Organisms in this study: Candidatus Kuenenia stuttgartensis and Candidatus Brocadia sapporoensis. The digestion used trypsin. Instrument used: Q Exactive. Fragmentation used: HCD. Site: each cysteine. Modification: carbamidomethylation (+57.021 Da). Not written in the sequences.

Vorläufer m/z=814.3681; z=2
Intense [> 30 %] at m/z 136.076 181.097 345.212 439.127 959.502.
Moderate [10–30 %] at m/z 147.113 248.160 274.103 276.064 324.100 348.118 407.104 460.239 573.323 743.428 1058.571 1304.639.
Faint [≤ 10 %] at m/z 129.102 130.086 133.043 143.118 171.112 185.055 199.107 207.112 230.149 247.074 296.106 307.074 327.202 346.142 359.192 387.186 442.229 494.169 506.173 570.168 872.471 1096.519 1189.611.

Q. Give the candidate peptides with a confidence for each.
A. YCDMVSEGIIDPTK (prob. 0.99)

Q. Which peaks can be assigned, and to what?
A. 129.10 y1-H2O+, 130.09 y1-NH3+, 133.04 Imm-C(cam), 136.08 Imm-Y, 143.12 int(GI-CO), 147.11 y1+, 171.11 int(GI), 181.10 int(PT-H2O), 199.11 int(PT), 230.15 y2-H2O+, 247.07 int(DM), 248.16 y2+, 274.10 int(SEG), 276.06 int(CD), 296.11 a2+, 324.10 b2+, 327.20 y3-H2O+, 345.21 y3+, 346.14 int(DMV), 387.19 int(SEGI), 407.10 int(CDM), 439.13 b3+, 442.23 y4-H2O+, 460.24 y4+, 506.17 int(CDMV), 570.17 b4+, 573.32 y5+, 743.43 y7+, 872.47 y8+, 959.50 y9+, 1058.57 y10+, 1189.61 y11+, 1304.64 y12+

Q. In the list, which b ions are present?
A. b2, b3 and b4.

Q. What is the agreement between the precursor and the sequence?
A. Theoretical m/z 814.3707; mass error -3.3 ppm.

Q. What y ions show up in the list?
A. y1, y2, y3, y4, y5, y7, y8, y9, y10, y11 and y12.